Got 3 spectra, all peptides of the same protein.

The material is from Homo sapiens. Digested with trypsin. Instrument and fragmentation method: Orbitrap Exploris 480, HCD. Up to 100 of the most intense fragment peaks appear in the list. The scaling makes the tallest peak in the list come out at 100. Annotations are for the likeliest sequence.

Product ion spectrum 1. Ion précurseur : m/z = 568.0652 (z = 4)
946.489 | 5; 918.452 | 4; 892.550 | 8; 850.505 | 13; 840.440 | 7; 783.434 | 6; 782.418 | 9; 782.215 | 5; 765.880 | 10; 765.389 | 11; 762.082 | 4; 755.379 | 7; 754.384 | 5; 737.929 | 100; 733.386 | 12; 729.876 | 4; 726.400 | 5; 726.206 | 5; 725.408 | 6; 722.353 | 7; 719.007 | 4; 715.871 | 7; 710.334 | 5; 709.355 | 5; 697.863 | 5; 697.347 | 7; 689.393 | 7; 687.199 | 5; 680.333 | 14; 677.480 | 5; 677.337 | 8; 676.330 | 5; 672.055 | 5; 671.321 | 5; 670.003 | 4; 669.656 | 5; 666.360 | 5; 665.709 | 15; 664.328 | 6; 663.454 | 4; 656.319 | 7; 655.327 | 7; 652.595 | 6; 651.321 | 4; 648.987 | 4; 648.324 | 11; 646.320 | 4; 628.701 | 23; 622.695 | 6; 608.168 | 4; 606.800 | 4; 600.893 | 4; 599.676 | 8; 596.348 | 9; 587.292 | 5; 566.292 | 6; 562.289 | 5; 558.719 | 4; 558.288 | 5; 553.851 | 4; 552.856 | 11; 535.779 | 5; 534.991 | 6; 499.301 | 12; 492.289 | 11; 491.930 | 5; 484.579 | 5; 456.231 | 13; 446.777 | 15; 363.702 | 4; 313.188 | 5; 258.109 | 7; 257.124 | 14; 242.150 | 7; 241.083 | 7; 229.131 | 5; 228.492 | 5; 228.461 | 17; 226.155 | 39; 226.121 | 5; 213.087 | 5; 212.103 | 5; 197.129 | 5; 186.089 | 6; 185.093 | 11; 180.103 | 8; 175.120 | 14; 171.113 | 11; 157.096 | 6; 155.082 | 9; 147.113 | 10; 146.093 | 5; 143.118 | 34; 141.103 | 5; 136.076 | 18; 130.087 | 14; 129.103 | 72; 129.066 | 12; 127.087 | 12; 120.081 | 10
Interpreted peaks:
| m/z | ion |
|---|---|
| 175.120 | y1 |
| 892.550 | y8 |
| 446.777 | y8(2+) |
| 552.856 | y10(2+) |
| 737.929 | y14(2+) |
| 492.289 | y14(3+) |
| 534.991 | y15(3+) |
| 850.505 | y16(2+) |
| 596.348 | y17(3+) |
| 628.701 | y18(3+) |
| 129.066 | b2 |
| 257.124 | b3 |
| 229.131 | a3 |
| 313.188 | int(SPK) |
Best hit: AGQEPSPKPGTDVIPAAPRKPR
Assignment confidence: 99%
Other contenders: n/a

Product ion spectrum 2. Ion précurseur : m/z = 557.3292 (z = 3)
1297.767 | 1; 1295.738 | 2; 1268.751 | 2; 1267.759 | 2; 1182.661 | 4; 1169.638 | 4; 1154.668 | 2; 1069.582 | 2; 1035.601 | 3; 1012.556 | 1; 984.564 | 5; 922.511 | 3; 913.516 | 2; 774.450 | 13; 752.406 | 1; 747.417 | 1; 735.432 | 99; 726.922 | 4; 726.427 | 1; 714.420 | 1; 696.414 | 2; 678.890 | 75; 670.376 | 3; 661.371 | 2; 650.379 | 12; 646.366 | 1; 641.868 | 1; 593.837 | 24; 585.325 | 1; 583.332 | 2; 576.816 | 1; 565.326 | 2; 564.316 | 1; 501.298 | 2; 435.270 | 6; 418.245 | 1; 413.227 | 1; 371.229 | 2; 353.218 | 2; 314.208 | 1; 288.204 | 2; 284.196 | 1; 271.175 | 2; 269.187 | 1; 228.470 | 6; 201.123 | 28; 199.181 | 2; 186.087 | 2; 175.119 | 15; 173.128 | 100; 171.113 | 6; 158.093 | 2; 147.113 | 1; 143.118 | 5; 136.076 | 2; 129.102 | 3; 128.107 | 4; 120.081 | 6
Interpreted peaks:
| m/z | ion |
|---|---|
| 175.119 | y1 |
| 288.204 | y2 |
| 435.270 | y3 |
| 564.316 | y4 |
| 774.450 | y6 |
| 501.298 | y8(2+) |
| 565.326 | y9(2+) |
| 593.837 | y10(2+) |
| 650.379 | y11(2+) |
| 678.890 | y12(2+) |
| 735.432 | y13(2+) |
| 201.123 | b2 |
| 314.208 | b3 |
| 371.229 | b4 |
| 158.093 | y1-17 |
| 271.175 | y2-17 |
| 418.245 | y3-17 |
| 913.516 | y7-17 |
| 984.564 | y8-17 |
| 1169.638 | y10-17 |
| 585.325 | y10-17(2+) |
| 641.868 | y11-17(2+) |
| 670.376 | y12-17(2+) |
| 726.427 | y13-18(2+) |
| 726.922 | y13-17(2+) |
| 353.218 | b4-18 |
| 173.128 | a2 |
| 143.118 | int(LG-28) |
| 171.113 | int(LG) |
| 186.087 | int(GQ) |
| 284.196 | int(ILG) |
| 413.227 | int(GQAR) |
| 120.081 | imm. F |
Best hit: SILGLGQARPLEFLR
Assignment confidence: 99%
Other contenders: n/a

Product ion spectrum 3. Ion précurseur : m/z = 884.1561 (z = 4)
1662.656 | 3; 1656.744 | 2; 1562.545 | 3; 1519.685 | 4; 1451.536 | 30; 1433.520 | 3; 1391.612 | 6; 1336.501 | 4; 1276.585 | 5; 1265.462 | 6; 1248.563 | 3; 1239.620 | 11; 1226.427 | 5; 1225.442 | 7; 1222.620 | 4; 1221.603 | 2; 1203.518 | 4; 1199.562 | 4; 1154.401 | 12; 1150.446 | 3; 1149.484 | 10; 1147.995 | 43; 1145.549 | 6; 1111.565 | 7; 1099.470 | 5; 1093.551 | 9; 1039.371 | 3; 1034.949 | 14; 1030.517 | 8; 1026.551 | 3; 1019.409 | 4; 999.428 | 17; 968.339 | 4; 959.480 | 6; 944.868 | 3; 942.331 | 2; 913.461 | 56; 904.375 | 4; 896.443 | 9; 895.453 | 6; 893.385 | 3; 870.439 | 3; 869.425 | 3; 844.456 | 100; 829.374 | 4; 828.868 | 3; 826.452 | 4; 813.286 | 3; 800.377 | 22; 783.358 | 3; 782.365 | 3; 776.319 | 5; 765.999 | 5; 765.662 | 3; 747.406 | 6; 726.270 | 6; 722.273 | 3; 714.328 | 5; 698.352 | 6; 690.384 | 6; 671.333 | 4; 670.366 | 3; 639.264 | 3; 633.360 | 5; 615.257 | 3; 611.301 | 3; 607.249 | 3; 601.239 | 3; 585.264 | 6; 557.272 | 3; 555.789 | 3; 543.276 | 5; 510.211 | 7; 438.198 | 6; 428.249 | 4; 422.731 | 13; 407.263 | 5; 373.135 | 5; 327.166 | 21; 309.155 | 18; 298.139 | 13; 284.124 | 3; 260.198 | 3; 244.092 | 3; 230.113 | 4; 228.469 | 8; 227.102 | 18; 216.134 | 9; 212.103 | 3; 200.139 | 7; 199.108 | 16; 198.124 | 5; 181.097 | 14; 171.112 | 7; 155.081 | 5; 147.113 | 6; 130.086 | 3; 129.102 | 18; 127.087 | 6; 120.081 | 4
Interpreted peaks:
| m/z | ion |
|---|---|
| 147.113 | y1 |
| 260.198 | y2 |
| 407.263 | y3 |
| 633.360 | y5 |
| 690.384 | y6 |
| 747.406 | y7 |
| 844.456 | y8 |
| 422.731 | y8(2+) |
| 959.480 | y9 |
| 1030.517 | y10 |
| 1145.549 | y11 |
| 1276.585 | y12 |
| 1391.612 | y13 |
| 1519.685 | y14 |
| 1656.744 | y15 |
| 828.868 | y15(2+) |
| 893.385 | y16(2+) |
| 999.428 | y18(2+) |
| 1034.949 | y19(2+) |
| 1099.470 | y20(2+) |
| 1147.995 | y21(2+) |
| 765.662 | y21(3+) |
| 200.139 | b2 |
| 428.249 | b4 |
| 543.276 | b5 |
| 671.333 | b6 |
| 800.377 | b7 |
| 913.461 | b8 |
| 1111.565 | b10 |
| 1239.620 | b11 |
| 129.102 | y1-18 |
| 130.086 | y1-17 |
| 826.452 | y8-18 |
| 1203.518 | y22-17(2+) |
| 327.166 | b6-18(2+) |
| 782.365 | b7-18 |
| 783.358 | b7-17 |
| 895.453 | b8-18 |
| 896.443 | b8-17 |
| 1093.551 | b10-18 |
| 1221.603 | b11-18 |
| 127.087 | int(PG-28) |
| 155.081 | int(PG) |
| 171.112 | int(PT-28) |
| 181.097 | int(PT-18) |
| 199.108 | int(PT) |
| 212.103 | int(PGG) |
| 227.102 | int(PE) |
| 230.113 | int(TQ) |
| 244.092 | int(DQ) |
| 284.124 | int(APD) |
| 298.139 | int(PEA) |
| 309.155 | int(PGGP) |
| 373.135 | int(EDQ) |
| 438.198 | int(PGGPE) |
| 585.264 | int(PGGPEF) |
| 607.249 | int(PDEHQ) |
| 639.264 | int(PEAPDE) |
| 722.273 | int(PDEHQD) |
| 120.081 | imm. F |
| 765.999 | y21(3+)+i |
| 829.374 | y15(2+)+i |
Best hit: AKVEDQELPTQPEAPDEHQDMDADPGGPEFLK
Assignment confidence: 99%
Other contenders: n/a

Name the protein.
FLYWCH-type zinc finger-containing protein 1 (FLYWCH1, Q4VC44).

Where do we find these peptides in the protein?
AGQEPSPKPGTDVIPAAPRKPR (16-37), SILGLGQARPLEFLR (261-275), AKVEDQELPTQPEAPDEHQDMDADPGGPEFLK (392-423).

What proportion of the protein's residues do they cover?
covered=69; length=716 residues; coverage=10%